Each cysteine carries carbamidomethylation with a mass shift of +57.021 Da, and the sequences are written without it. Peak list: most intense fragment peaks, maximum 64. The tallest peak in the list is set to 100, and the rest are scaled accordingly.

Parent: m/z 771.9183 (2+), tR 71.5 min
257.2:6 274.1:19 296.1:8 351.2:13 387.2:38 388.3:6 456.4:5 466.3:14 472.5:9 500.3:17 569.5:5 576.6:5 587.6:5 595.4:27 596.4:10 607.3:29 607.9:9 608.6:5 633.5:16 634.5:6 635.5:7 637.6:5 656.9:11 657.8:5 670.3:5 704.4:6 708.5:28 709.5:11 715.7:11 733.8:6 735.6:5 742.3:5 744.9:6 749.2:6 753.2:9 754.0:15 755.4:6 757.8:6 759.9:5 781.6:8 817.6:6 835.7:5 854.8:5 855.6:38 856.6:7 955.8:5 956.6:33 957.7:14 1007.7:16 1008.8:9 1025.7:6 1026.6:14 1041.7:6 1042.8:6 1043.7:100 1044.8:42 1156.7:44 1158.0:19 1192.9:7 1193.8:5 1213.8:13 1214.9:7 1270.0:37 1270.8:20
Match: LCLISTFLEDGIR[+6.0201], probability 99%
Chemical formula: C62[13C]6H113N17O21S; Precursor mass error: +0.1 ppm; Cleavages seen: 10 of 12; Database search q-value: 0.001; Protein match: Surfeit locus protein 4 (SURF4, O15260); Protein positions: 31-43; Observed mass: 1541.822 Da; Residues whose order the peaks leave open: G11-R13
Fragment assignments: 274.1 b2, 351.2 y3, 387.2 b3, 388.3 b3 M+1, 466.3 y4, 472.5 a4, 500.3 b4, 569.5 b5-H2O, 595.4 y5, 596.4 y5 M+1, 635.5 y11(2+), 670.3 b6-H2O, 708.5 y6, 709.5 y6 M+1, 715.7 y12(2+), 817.6 b7-H2O, 855.6 y7, 856.6 y7 M+1, 956.6 y8, 957.7 y8 M+1, 1025.7 y9-H2O, 1026.6 y9-NH3, 1043.7 y9, 1044.8 y9 M+1, 1156.7 y10, 1192.9 b10, 1193.8 b10 M+1, 1270.0 y11, 1270.8 y11 M+1

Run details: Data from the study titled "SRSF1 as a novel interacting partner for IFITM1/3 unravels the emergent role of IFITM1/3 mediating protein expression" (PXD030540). Origin (species): Homo sapiens. Streptavidin pull-down of SBP-IFITM1 or empty SBP vector from SILAC-labelled SiHa cells; light and heavy eluates mixed; FASP trypsin digestion; C18 desalting; nano-LC C18 (50 cm) Orbitrap Elite Top20 DDA. Conditions of this sample: strain: SiHa; material: cell lysate streptavidin pull-down eluate; time: 24 h after transfection; extract: streptavidin affinity purification; silac mix: SBP-IFITM1 pull-down vs SBP-empty vector pull-down. Protease for the digest: trypsin. Acquisition: CID on LTQ Orbitrap Elite. Fragments were measured at unit resolution, so match them within 0.5 m/z.